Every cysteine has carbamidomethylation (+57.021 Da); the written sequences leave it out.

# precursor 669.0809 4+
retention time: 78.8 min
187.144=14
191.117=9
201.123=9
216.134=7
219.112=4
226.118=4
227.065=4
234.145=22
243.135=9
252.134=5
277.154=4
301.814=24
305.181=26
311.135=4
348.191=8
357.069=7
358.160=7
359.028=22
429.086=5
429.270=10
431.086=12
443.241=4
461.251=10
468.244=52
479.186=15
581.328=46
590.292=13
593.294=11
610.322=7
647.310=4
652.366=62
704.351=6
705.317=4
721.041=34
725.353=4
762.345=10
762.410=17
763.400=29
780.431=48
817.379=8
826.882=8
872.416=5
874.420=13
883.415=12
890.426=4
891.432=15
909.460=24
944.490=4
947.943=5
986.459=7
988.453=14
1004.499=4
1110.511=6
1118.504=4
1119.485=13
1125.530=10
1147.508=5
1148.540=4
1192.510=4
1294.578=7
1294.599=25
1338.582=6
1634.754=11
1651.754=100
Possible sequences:
1. ANKFEGDKEQFLEDLEQALYASK: 99%
Monoisotopic mass: 2672.2970 Da; Mass error: -0.9 ppm; Backbone bonds with an ion: 15 of 22; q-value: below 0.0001; Protein match: 6-phosphogluconate dehydrogenase, decarboxylating (SMACR_02832, A0A8S9A005); Organism: Sordaria macrospora; Order not fixed by the main ion series: A1-F4, E9-F11, E13-D14, S22-K23
Identified fragments:
ion	m/z
b14	1651.754
y6	652.366
y4	468.244
y7	780.431
y5	581.328
y7-NH3	763.400
y3	305.181
b11	1294.599
y8	909.460
y2	234.145
y7-H2O	762.410
b15-NH3²⁺	874.420
b5	590.292
b14-NH3	1634.754
b7	762.345
b4	461.251
internal LE	243.135
internal ALY	348.191
b14-H2O²⁺	817.379
internal LED	358.160
y2-H2O	216.134
b12²⁺	704.351
b8-H2O	872.416
b8	890.426
b4-H2O	443.241
b6	647.310
internal LY	277.154

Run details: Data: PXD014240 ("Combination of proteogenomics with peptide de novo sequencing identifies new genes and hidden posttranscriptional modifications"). Organism of origin: Sordaria macrospora. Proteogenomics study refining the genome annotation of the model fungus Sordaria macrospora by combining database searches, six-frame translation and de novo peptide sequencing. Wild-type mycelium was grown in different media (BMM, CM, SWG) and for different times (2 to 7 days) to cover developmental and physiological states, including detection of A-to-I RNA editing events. Sample conditions: strain: R19027 (wild type); genotype: wild type; genome: PRJNA391581; material: mycelium; time: 7 days; medium: BMM liquid medium; method: trypsin digestion, pH 8. Cleaved with trypsin.